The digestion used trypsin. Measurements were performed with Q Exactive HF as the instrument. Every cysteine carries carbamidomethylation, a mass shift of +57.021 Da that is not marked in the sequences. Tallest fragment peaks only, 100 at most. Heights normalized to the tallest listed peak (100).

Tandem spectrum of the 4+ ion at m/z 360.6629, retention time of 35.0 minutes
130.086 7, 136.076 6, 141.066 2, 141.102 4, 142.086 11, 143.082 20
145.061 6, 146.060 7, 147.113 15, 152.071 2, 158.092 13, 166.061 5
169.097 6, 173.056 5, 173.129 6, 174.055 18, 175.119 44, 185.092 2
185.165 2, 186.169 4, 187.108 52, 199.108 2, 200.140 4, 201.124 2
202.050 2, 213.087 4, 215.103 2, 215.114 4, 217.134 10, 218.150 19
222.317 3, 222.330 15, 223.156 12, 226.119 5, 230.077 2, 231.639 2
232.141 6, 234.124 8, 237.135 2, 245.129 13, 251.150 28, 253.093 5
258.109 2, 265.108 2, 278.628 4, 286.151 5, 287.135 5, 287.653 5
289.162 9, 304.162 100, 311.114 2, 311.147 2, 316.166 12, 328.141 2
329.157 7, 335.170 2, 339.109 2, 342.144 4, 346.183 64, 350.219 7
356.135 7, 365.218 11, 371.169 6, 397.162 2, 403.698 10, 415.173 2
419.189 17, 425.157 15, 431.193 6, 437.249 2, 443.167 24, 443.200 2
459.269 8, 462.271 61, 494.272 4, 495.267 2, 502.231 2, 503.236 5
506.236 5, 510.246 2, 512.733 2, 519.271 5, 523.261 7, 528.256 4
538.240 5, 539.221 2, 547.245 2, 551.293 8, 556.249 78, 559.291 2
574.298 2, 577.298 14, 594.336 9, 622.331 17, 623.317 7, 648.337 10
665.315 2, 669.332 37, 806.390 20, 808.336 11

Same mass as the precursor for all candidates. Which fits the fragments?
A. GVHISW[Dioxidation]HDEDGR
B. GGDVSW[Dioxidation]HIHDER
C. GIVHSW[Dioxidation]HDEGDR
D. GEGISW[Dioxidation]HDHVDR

Option: B; peptide: GGDVSW[Dioxidation]HIHDER. Count the b and y ions that match: 4 for A, 12 for B, 3 for C and 1 for D.

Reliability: 90%
Ions assigned: 158.09: y1-NH3, 175.12: y1, 230.08: b3, 278.63: y4(2+), 286.15: y2-H2O, 287.14: y2-NH3, 304.16: y2, 335.17: y5(2+), 371.17: y8(3+), 403.70: y6(2+), 419.19: y3, 425.16: int SW[Dioxidation]H-H2O, 443.17: int SW[Dioxidation]H, 503.24: int HIHD, 512.73: y7(2+), 538.24: y4-H2O, 539.22: y4-NH3, 547.25: y8-H2O(2+), 556.25: y4, 669.33: y5, 806.39: y6